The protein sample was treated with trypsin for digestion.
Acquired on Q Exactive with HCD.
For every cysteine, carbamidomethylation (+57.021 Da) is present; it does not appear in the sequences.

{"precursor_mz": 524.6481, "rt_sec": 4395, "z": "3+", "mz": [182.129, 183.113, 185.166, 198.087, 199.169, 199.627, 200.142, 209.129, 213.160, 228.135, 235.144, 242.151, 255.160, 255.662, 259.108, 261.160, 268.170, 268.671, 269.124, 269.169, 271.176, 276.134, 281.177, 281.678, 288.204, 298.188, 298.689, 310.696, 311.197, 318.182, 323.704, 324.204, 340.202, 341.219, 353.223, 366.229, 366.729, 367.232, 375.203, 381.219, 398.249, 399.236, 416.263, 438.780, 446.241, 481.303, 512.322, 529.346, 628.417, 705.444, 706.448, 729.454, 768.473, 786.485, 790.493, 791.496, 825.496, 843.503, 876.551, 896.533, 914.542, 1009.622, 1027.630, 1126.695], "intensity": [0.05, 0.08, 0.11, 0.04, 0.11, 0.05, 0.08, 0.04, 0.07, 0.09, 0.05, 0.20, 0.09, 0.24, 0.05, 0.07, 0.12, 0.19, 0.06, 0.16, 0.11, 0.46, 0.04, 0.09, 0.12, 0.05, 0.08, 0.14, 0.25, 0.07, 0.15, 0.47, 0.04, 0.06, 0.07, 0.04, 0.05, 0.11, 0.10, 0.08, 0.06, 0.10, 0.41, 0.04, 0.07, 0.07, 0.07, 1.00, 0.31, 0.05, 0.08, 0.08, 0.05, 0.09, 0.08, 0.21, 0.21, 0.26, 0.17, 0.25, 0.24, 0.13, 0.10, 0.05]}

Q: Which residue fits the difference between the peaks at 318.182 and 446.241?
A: They sit 128.059 apart, and that matches glutamine (Q) (residue mass 128.059).

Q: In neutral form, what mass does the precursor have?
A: 1570.922 Da, which is the difference m/z − 1.00728 multiplied by 3.

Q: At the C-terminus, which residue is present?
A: Residue: arginine (R).

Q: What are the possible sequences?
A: GLFQVLAGGTVLQLR (99%)

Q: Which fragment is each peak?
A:
- int(VL-CO), 185.166
- int(VL), 213.160
- int(QV), 228.135
- int(LQ), 242.151
- int(LF), 261.160
- y_2-NH3, 271.176
- int(FQ), 276.134
- y_2, 288.204
- b_3, 318.182
- int(QVL), 341.219
- int(FQV), 375.203
- y_3-H2O, 398.249
- y_3-NH3, 399.236
- y_3, 416.263
- b_4, 446.241
- y_4-NH3, 512.322
- y_4, 529.346
- y_5, 628.417
- y_7-H2O, 768.473
- y_7, 786.485
- y_8-H2O, 825.496
- y_8, 843.503
- y_9-H2O, 896.533
- y_9, 914.542
- y_10-H2O, 1009.622
- y_10, 1027.630
- y_11, 1126.695